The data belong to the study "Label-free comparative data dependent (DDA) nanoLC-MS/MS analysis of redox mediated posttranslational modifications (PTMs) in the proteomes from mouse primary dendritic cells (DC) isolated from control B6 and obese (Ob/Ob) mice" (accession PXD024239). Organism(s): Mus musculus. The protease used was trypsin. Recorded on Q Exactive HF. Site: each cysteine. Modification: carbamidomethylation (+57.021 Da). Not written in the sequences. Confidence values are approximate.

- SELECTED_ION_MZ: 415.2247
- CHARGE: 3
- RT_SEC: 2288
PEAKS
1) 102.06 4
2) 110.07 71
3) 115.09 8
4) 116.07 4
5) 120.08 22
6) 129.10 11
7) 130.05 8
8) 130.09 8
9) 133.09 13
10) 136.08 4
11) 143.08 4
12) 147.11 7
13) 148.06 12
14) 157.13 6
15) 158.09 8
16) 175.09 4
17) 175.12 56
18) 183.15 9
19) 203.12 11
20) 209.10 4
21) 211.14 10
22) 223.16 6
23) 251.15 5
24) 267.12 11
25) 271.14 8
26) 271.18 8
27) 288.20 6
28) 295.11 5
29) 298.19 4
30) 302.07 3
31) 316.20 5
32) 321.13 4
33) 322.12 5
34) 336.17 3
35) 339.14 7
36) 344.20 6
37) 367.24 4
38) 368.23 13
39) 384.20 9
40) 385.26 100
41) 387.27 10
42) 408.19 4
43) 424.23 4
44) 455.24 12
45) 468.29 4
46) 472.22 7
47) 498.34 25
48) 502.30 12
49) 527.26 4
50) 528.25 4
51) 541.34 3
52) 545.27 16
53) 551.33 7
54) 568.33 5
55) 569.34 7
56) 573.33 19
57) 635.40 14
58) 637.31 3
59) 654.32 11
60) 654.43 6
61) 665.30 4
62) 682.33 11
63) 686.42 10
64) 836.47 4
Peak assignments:
imm H: 110.07
imm F: 120.08
y1-NH3: 158.09
y1: 175.12
int. IP-CO: 183.15
int. IP: 211.14
int. HI-CO: 223.16
int. HI: 251.15
a2: 267.12
y2-NH3: 271.18
y2: 288.20
b2: 295.11
int. SNH-H2O: 321.13
int. SNH: 339.14
b3-CH4SO: 344.20
y3-H2O: 367.24
y3-NH3: 368.23
y3: 385.26
b3: 408.19
y4: 498.34
b5-CH4SO: 545.27
y5: 635.40
b6-CH4SO: 682.33
y7: 836.47
Sequence: M(+15.99)FLSNHIPLR
Confidence: 0.99
Modifications: oxidation on M1
Elemental formula: C56H90N16O14S
Precursor error: -1.6 ppm
Matched intensity: 60%
Bond coverage: 7 of 9
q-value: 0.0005
Protein match: UDP-glucose:glycoprotein glucosyltransferase 1 (Uggt1, Q6P5E4)
Residues: 519-528